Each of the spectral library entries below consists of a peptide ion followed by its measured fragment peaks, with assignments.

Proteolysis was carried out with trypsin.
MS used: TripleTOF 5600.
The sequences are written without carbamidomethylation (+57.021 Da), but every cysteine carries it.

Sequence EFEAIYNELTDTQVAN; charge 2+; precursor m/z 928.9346
120.08 34 Imm-F
136.07 10
231.11 9
240.13 11
281.12 16
303.17 10 y3
387.19 13
388.16 13
431.21 9 int. LTDT
459.19 9 b4-H2O
477.20 21 b4
501.27 32
515.24 8 y5-NH3
533.25 16
534.26 18
562.29 9 a5
590.29 35 b5
647.30 8 y6
648.33 11
685.33 10
703.35 8
736.33 9
748.34 23 y7
753.34 15 b6
759.42 8
770.19 8
786.86 12
792.21 21
798.21 14
811.42 11
827.37 14
827.89 11
832.35 8
861.43 9 y8
862.92 20
863.41 19
867.38 9 b7
870.39 10
894.44 18
901.40 9
911.24 9
911.45 20
919.93 12 precursor-H2O²⁺
920.46 10
947.39 15
965.42 11
978.42 10 b8-H2O
996.44 12 b8
1058.93 18
1059.46 17
1088.57 10
1104.53 10 y10
1109.41 17
1109.52 26 b9
1123.45 8
1267.58 20 y11
1325.59 10 b11
1554.68 9 b13
1856.84 100
1873.33 26
2148.87 29
2195.90 24
2213.83 11
2246.83 23
Chance of being right: 0.99

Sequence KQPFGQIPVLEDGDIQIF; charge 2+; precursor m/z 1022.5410
239.15 1 b2-H2O
240.13 1 b2-NH3
242.15 2
279.17 1 y2
389.22 1 y3-H2O
407.23 3 y3
430.21 1 int. QPFG
530.21 1
543.29 2 int. PFGQI
686.36 2 b6
726.34 3
771.35 1
771.46 1 a7
782.42 2 b7-NH3
799.45 18 b7
839.41 2
931.50 1 b17-NH3²⁺
967.47 3
995.57 4 b9
1049.51 2 y9
1080.56 3
1108.65 4 b10
1237.70 3 b11
1245.64 8 y11
1352.72 1 b12
1524.77 3 b14
1524.78 2
1637.85 7 b15
1637.86 2
1765.92 8 b16
1787.94 2 y16
1879.00 10 b17
2026.05 1
2044.08 100 precursor
Chance of being right: 0.99

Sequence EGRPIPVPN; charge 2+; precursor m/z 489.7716
112.08 4
115.08 3
116.07 3
133.06 4 y1
136.07 8
175.11 5
183.15 8
184.13 4
211.14 6 int. PI
213.09 11 y2-NH3
230.11 70 y2
231.11 4
261.06 4
280.13 9
308.14 8
325.17 5 b3-H2O
326.16 12
343.17 22 b3
405.19 7
423.20 5 b4-NH3
440.23 8 b4
473.23 4
525.31 22 a5
535.30 3 b5-H2O
536.29 3 b5-NH3
553.30 20 b5
574.27 3
592.39 3
620.38 4
627.29 3
703.44 7
721.44 93 a7
727.09 2
727.30 2
731.41 6 b7-H2O
747.01 2
749.43 100 b7
754.33 2
Chance of being right: 0.99